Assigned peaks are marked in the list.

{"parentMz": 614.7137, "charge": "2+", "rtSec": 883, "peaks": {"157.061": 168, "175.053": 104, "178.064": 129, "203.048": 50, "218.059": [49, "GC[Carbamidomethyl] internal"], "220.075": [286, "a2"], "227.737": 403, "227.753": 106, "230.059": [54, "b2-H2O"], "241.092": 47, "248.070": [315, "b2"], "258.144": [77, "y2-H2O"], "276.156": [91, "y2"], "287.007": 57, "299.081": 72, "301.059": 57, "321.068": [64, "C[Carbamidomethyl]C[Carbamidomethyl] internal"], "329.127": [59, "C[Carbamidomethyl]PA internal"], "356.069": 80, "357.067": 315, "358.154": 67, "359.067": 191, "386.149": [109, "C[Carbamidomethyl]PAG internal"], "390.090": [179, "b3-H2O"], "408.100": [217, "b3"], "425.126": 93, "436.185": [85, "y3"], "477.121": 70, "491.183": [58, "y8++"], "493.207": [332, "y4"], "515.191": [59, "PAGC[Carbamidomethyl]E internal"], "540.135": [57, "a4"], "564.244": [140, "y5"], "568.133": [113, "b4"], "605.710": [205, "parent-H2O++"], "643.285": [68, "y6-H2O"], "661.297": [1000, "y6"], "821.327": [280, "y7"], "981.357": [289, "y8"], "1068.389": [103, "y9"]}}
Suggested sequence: C[Carbamidomethyl]SC[Carbamidomethyl]C[Carbamidomethyl]PAGC[Carbamidomethyl]EK (near certain)
Modifications: carbamidomethylation on C1, carbamidomethylation on C3, carbamidomethylation on C4 and carbamidomethylation on C8 | Molecular formula: C44H73N15O18S4 | Calculated mass: 1227.4141 Da

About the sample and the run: Enzyme: trypsin. Which fragmentation method? HCD.